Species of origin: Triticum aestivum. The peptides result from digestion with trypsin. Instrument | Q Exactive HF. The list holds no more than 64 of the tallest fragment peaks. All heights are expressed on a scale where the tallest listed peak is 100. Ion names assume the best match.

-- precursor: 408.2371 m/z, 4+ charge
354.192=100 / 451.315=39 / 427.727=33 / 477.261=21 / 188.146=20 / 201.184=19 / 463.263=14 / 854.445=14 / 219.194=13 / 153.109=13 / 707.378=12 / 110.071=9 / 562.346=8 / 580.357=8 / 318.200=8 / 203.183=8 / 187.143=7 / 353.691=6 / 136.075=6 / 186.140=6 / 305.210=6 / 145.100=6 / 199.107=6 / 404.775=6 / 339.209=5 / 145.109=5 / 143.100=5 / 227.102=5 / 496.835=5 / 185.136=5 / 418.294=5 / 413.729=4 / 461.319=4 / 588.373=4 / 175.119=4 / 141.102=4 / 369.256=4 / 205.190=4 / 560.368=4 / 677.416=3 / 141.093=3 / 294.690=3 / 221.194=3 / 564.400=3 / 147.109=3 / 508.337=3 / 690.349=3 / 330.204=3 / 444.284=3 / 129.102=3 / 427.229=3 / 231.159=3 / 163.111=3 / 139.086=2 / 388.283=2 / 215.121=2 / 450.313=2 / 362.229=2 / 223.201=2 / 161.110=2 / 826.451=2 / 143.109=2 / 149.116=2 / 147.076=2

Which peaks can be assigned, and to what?
int PE-CO at 199.107, int PE at 227.102, b1²⁺ at 231.159, tag ion at 305.210, y3-H2O²⁺ at 330.204, y3²⁺ at 339.209, b3²⁺ at 354.192, b4²⁺ at 427.727, y1 at 451.315, b5²⁺ at 477.261, y2-H2O at 562.346, y2 at 580.357, y3 at 677.416, b3-NH3 at 690.349, b3 at 707.378, a4 at 826.451, b4 at 854.445

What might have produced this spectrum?
(itraq8)-RMDFVPEK(itraq8)
Conf.: 99%
Lower-ranked matches: nothing close